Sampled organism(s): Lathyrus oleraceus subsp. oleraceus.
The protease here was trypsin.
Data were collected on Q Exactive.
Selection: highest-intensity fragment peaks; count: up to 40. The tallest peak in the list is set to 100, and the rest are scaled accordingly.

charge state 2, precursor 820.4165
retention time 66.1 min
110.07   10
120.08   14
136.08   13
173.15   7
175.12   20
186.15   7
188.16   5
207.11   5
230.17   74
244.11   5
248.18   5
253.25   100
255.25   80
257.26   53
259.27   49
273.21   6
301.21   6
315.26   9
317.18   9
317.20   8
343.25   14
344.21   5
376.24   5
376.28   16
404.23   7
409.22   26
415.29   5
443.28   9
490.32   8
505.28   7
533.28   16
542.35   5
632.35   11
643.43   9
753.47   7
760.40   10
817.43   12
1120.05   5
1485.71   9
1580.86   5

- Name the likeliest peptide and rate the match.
  [TMT6plex]-SSEVQGWLDSFR - 99%

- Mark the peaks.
  120.08 (F immonium), 175.12 (y1), 230.17 (intact tag), 317.20 (b1), 376.24 (a2), 404.23 (b2), 409.22 (y3), 505.28 (a3), 533.28 (b3), 632.35 (b4), 760.40 (b5), 817.43 (b6)

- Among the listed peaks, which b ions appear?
  b1, b2, b3, b4, b5 and b6.

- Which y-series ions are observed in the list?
  y1 and y3.

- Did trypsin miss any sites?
  No.

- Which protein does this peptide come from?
  Signal recognition particle subunit SRP72 (KIW84_072006, A0A9D4VM97, Pisum sativum), residues 161 to 172.